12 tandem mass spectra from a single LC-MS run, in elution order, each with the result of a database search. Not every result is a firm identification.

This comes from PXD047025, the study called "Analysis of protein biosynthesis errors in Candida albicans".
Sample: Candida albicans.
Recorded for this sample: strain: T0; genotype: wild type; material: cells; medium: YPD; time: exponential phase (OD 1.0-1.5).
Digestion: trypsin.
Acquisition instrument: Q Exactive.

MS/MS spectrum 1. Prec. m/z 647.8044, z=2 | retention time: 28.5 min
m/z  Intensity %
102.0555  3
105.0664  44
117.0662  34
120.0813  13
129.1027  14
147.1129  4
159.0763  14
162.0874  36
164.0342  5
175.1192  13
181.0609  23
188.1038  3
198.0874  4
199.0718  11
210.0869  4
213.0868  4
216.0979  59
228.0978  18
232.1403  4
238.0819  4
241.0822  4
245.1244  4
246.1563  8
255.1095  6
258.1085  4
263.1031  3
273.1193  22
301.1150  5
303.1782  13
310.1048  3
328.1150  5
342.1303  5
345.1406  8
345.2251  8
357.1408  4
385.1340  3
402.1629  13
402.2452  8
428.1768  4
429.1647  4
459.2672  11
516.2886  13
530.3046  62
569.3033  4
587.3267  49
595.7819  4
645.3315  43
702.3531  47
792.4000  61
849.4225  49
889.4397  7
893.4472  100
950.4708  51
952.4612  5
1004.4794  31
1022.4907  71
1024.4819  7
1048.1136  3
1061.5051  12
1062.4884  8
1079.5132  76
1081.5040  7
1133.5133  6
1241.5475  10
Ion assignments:
imm E: 102.0555
imm F: 120.0813
y1: 175.1192
a2: 188.1038
b2-H2O: 198.0874
b2-NH3: 199.0718
b2: 216.0979
y2: 246.1563
b3-NH3: 328.1150
b3: 345.1406
y3: 345.2251
b4-H2O: 428.1768
b4-NH3: 429.1647
y4: 459.2672
y5: 530.3046
y10-NH3^2: 595.7819
y6: 702.3531
y7: 849.4225
y8: 950.4708
y9-H2O: 1061.5051
y9-NH3: 1062.4884
y9: 1079.5132
Candidates, best first:
1. SQETFD(+57.02)ANVAR (confidence 0.60)
Neutral mass: 1293.594 Da

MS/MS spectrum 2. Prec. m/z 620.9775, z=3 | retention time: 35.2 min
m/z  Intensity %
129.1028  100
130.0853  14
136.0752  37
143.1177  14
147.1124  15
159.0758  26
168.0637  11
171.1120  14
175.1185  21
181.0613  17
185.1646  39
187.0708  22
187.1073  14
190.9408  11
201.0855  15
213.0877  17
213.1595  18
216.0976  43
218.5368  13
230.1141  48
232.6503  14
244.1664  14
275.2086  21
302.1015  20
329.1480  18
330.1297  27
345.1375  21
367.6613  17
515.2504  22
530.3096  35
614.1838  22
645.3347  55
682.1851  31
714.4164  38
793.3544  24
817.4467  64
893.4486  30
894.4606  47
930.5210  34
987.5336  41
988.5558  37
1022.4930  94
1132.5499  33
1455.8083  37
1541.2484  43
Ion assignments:
y1-H2O: 129.1028
y1-NH3: 130.0853
y1: 147.1124
b2-NH3: 213.0877
b2: 230.1141
y2: 275.2086
internal VDD: 330.1297
b3: 345.1375
y7: 817.4467
y8: 930.5210
y9: 987.5336
Candidates, best first:
1. TQDTVDDVGIGAED(+57.02)IKK (confidence 0.20)
2. TQDTVDDVGIGAE(+57.02)DIKK (confidence 0.15)
The peaks do not settle the modification site.
Neutral mass: 1859.911 Da

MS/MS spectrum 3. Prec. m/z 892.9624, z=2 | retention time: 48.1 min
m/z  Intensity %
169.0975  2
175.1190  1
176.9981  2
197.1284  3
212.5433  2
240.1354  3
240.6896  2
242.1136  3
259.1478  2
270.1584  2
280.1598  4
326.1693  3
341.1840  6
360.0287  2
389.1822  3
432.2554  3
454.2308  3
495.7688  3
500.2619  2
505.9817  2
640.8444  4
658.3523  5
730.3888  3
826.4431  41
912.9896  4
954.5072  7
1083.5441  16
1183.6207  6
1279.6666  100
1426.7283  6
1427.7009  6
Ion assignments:
b2-H2O: 169.0975
y1: 175.1190
internal PV: 197.1284
b3-H2O: 240.1354
internal PVE: 326.1693
b4-H2O: 341.1840
y4: 432.2554
internal PVEQ: 454.2308
y6: 658.3523
y8: 826.4431
y9: 954.5072
y10: 1083.5441
y12: 1279.6666
y13: 1426.7283
Candidates, best first:
1. VSATFPVEQPAPESGLR (confidence 0.99)
Monoisotopic mass: 1783.9105 Da
Precursor mass error: -0.1 ppm
Neutral mass: 1783.910 Da

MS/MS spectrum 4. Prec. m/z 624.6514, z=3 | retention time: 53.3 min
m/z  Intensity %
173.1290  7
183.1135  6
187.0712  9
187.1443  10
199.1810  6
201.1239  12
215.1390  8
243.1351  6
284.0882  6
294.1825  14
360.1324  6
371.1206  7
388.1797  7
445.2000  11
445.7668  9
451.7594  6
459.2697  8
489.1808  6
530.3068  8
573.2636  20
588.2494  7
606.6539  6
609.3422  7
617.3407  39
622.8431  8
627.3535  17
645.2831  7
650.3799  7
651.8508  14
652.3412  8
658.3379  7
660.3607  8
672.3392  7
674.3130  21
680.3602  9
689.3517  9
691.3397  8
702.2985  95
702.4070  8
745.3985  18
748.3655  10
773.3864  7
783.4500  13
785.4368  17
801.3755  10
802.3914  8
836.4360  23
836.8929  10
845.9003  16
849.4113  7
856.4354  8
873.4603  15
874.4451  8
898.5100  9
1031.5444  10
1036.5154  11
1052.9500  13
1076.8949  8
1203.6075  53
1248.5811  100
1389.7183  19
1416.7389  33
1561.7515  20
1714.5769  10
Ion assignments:
b2: 187.0712
y4: 459.2697
y5: 530.3068
y6: 617.3407
b6-NH3: 672.3392
b6: 689.3517
y7: 745.3985
b13-NH3^2: 748.3655
b7: 836.4360
b15^2: 849.4113
y8-NH3: 856.4354
y8: 873.4603
y9: 1036.5154
Candidates, best first:
1. N(+0.98)AKLNFFYQQSAVNAR (confidence 0.80)
2. NAKLN(+0.98)FFYQQSAVNAR (confidence 0.15)
The peaks do not settle the modification site.
Neutral mass: 1870.932 Da

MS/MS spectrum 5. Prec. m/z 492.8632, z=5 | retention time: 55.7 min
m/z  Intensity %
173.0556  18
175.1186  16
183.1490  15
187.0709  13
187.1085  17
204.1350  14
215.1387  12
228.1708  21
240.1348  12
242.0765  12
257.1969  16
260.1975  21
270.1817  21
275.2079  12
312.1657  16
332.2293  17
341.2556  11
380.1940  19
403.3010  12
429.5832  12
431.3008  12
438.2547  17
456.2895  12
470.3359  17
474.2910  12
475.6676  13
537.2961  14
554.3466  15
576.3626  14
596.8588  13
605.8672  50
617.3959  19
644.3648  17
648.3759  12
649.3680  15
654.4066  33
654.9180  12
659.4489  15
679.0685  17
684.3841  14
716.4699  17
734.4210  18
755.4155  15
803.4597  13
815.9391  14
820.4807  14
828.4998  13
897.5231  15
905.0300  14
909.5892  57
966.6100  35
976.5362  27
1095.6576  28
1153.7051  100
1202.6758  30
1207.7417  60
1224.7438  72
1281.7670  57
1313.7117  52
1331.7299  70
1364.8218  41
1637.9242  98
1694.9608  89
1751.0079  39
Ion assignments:
y1-NH3: 187.1085
y1: 204.1350
internal GVI: 270.1817
y2: 332.2293
internal IEH: 380.1940
y3: 431.3008
y5: 617.3959
y11^2: 654.4066
y6: 716.4699
y8: 966.6100
y9: 1095.6576
y12: 1364.8218
y15: 1637.9242
y16: 1694.9608
Candidates, best first:
1. GATHNLGDGSDAGVIEHLVSVVKK(+57.02) (confidence 0.25)
2. GATHNLGDGSDAGVIEHLVSVVK(+57.02)K (confidence 0.10)
The peaks do not settle the modification site.
Neutral mass: 2459.280 Da

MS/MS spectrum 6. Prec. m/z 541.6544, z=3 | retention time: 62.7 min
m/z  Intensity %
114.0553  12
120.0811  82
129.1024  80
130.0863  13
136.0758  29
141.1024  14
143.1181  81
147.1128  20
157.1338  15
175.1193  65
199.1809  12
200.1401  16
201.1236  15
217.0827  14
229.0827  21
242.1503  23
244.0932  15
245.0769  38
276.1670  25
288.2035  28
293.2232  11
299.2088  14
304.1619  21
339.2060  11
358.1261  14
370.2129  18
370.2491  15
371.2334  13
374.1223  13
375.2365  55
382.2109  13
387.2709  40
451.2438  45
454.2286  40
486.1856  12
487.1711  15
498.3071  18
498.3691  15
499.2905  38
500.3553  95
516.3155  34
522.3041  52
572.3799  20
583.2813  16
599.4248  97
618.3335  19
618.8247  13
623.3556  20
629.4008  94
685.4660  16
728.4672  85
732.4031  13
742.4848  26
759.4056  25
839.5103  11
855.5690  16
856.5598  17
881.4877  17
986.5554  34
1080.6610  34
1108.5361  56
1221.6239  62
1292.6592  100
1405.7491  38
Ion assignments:
y1-H2O: 129.1024
y1-NH3: 130.0863
b2-H2O^2: 141.1024
y1: 147.1128
b2: 299.2088
y3-H2O: 370.2491
y3-NH3: 371.2334
y4-H2O: 498.3071
y4-NH3: 499.2905
y4: 516.3155
y5: 629.4008
y6: 742.4848
y8: 986.5554
Candidates, best first:
1. IK(+57.02)PQIDELLQQIK (confidence 0.40)
2. (+57.02)-IKPQIDELLQQIK (confidence 0.35)
The peaks do not settle the modification site.
Neutral mass: 1621.941 Da

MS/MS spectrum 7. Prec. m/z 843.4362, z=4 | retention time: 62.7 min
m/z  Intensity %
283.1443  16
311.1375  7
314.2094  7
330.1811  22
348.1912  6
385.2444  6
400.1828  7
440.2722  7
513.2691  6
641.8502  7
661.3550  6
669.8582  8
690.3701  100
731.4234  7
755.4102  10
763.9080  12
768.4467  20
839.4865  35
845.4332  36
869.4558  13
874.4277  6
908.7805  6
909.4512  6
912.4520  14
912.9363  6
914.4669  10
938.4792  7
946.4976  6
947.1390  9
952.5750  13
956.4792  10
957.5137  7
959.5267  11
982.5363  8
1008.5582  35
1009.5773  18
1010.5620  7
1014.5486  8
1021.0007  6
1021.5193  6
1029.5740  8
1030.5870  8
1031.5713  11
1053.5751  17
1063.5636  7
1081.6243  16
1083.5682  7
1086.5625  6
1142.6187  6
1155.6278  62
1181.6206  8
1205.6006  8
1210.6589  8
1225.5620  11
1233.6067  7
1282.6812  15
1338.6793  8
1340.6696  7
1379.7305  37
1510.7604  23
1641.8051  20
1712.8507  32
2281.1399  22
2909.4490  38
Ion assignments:
internal SLL: 314.2094
b3-H2O: 330.1811
b3: 348.1912
internal SLLA: 385.2444
y3: 440.2722
y11-NH3^2: 661.3550
y11^2: 669.8582
y6: 768.4467
y7: 839.4865
y16-NH3^2: 912.4520
y8: 952.5750
y17^2: 956.4792
y9: 1081.6243
y21^2: 1205.6006
y10: 1210.6589
y13: 1510.7604
y14: 1641.8051
y15: 1712.8507
y26: 2909.4490
Candidates, best first:
1. FSLLAVTNNKLEQAQAMGDQEEIASQLHKR selected as M+1 (confidence 0.90)
Monoisotopic mass: 3368.7147 Da
Neutral mass: 3369.716 Da (M+1 peak)

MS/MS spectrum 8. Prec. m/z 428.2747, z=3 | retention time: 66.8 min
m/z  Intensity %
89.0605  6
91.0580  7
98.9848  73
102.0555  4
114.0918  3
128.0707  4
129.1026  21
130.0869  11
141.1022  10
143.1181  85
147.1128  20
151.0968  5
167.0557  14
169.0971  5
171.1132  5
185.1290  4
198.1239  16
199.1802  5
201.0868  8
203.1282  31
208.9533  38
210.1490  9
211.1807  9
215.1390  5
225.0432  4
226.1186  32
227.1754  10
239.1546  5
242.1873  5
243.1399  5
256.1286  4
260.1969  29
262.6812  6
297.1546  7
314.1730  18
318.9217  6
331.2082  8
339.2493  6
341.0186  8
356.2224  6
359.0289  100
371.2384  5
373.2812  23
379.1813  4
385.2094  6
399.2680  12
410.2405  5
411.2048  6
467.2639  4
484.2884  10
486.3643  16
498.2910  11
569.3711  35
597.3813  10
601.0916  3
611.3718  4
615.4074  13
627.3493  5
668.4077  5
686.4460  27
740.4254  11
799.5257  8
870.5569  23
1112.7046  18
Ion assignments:
imm E: 102.0555
y1-H2O: 129.1026
y1-NH3: 130.0869
a2: 143.1181
y1: 147.1128
b2: 171.1132
b4-H2O^2: 198.1239
y2-H2O: 242.1873
y2: 260.1969
internal IAE: 314.1730
y3: 373.2812
internal AIAE: 385.2094
b5-NH3: 467.2639
b5: 484.2884
y4: 486.3643
y5: 615.4074
b7: 668.4077
y6: 686.4460
y7: 799.5257
y8: 870.5569
y10: 1112.7046
Candidates, best first:
1. GIGK(+57.02)AIAEILLK (confidence 0.70)
Neutral mass: 1281.802 Da

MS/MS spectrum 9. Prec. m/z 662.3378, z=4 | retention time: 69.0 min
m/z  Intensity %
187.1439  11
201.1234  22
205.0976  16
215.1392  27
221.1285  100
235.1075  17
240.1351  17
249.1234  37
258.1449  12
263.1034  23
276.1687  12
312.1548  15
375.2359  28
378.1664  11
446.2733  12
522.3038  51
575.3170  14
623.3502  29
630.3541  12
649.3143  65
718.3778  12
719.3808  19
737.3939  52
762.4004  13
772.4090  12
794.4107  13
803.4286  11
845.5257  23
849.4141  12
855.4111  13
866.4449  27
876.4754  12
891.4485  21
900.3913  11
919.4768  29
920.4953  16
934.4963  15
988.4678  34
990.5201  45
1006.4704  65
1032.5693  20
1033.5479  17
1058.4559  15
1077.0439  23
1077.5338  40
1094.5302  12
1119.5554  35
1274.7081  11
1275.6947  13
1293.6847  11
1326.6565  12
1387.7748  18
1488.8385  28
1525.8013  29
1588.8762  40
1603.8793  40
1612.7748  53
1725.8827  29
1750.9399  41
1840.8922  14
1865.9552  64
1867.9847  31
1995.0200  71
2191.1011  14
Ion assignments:
a2: 221.1285
b2: 249.1234
y2: 276.1687
b3: 378.1664
y4: 446.2733
y5: 575.3170
b6: 649.3143
y8: 919.4768
y9: 1032.5693
y19^2: 1077.0439
y11: 1274.7081
y12: 1387.7748
y13: 1488.8385
y14: 1603.8793
y15: 1750.9399
y16: 1865.9552
y17: 1995.0200
Candidates, best first:
1. TFELSAEDFDTLNKLSEKEGITR selected as M+3 (confidence 0.99)
Monoisotopic mass: 2642.3075 Da
Neutral mass: 2645.322 Da (M+3 peak)

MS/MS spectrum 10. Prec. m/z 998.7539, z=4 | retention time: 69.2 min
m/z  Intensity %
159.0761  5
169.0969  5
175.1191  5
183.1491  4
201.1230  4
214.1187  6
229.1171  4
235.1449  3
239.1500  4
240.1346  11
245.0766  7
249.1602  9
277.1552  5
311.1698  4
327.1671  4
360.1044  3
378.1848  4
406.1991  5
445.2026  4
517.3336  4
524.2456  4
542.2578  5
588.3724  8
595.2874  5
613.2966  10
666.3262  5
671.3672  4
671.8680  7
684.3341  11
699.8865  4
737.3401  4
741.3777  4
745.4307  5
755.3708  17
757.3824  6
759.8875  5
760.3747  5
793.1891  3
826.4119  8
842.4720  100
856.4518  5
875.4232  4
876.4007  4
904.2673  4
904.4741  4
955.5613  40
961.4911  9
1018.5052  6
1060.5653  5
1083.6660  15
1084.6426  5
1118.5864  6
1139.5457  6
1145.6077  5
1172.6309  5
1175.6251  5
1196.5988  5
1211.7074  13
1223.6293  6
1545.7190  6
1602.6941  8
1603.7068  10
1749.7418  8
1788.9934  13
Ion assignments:
y1: 175.1191
internal IS: 201.1230
internal LD: 229.1171
internal DE: 245.0766
a2: 249.1602
b2: 277.1552
b3: 406.1991
y6: 745.4307
y7: 842.4720
y8: 955.5613
b9: 1060.5653
y9: 1083.6660
y10: 1211.7074
b10: 1223.6293
Candidates, best first:
1. IYELDGLKQYPISHGEC(+57.02)SGQDEFIQKLPTIVQER selected as M+1 (confidence 0.90)
Monoisotopic mass: 3989.9833 Da
Neutral mass: 3990.986 Da (M+1 peak)

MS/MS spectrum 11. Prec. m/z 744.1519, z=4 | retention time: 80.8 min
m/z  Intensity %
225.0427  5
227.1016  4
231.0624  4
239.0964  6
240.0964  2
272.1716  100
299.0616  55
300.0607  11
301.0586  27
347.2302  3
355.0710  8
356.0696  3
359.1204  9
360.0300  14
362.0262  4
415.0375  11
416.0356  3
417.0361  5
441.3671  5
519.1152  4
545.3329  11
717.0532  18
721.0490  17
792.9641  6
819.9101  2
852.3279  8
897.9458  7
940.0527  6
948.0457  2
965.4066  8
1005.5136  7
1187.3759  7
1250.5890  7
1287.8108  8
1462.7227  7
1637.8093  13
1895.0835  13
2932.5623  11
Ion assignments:
y3: 347.2302
y5: 545.3329
b7: 852.3279
y17^2: 948.0457
b8: 965.4066
y17: 1895.0835
Candidates, best first:
1. NSDKEDYLLPTILDVINDKQLPTSIK selected as M+1 (confidence 0.60)
Neutral mass: 2972.578 Da (M+1 peak)

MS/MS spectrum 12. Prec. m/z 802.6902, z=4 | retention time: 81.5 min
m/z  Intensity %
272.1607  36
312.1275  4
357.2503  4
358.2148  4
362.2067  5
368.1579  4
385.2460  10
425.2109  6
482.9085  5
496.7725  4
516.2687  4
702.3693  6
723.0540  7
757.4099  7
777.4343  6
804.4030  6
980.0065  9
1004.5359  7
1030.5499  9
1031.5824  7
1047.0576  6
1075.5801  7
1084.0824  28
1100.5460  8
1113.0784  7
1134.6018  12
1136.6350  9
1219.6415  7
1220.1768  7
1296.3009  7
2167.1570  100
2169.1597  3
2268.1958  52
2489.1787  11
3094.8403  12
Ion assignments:
b3: 272.1607
a4: 357.2503
y3: 362.2067
b4: 385.2460
y6: 702.3693
y18^3: 723.0540
y18-NH3^2: 1075.5801
y18^2: 1084.0824
y10-NH3: 1100.5460
y19^2: 1134.6018
y21^2: 1219.6415
y18: 2167.1570
y19: 2268.1958
Candidates, best first:
1. SIALIGGGTGITPLYQLLH(+57.02)QITSNPKDNTK (confidence 0.30)
Neutral mass: 3206.732 Da